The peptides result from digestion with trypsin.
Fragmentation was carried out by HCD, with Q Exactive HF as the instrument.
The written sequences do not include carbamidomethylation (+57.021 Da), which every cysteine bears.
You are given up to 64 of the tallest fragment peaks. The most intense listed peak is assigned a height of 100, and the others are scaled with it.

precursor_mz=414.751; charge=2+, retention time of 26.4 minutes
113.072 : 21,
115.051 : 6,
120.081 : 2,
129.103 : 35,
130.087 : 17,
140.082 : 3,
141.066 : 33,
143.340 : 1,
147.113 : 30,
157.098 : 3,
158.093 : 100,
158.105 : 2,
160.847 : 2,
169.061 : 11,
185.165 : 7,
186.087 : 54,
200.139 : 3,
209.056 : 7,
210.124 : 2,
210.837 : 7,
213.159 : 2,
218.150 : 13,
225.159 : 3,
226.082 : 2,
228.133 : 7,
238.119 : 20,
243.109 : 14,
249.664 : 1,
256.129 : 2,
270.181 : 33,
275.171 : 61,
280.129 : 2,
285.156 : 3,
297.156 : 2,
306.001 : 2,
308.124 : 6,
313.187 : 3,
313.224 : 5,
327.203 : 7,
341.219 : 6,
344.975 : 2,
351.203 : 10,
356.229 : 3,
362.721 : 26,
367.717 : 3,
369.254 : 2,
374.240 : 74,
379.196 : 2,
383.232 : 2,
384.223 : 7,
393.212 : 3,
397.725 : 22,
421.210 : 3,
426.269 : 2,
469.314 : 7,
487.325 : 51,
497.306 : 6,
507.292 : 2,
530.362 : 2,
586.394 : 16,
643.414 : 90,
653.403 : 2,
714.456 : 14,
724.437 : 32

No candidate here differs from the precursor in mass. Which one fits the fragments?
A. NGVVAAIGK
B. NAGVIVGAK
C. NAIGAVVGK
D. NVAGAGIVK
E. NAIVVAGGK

(B)

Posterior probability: 0.99
Matched peaks: [(147.11, "y1+"), (218.15, "y2+"), (275.17, "y3+"), (374.24, "y4+"), (487.33, "y5+"), (586.39, "y6+"), (643.41, "y7+"), (714.46, "y8+"), (186.09, "b2+"), (243.11, "b3+"), (129.10, "y1-H2O+"), (130.09, "y1-NH3+"), (200.14, "y2-H2O+"), (356.23, "y4-H2O+"), (169.06, "b2-NH3+"), (226.08, "b3-NH3+"), (158.09, "a2+"), (157.10, "internal GV"), (185.17, "internal VI-CO"), (213.16, "internal VI"), (228.13, "internal AGV"), (270.18, "internal GVI"), (341.22, "internal AGVI")]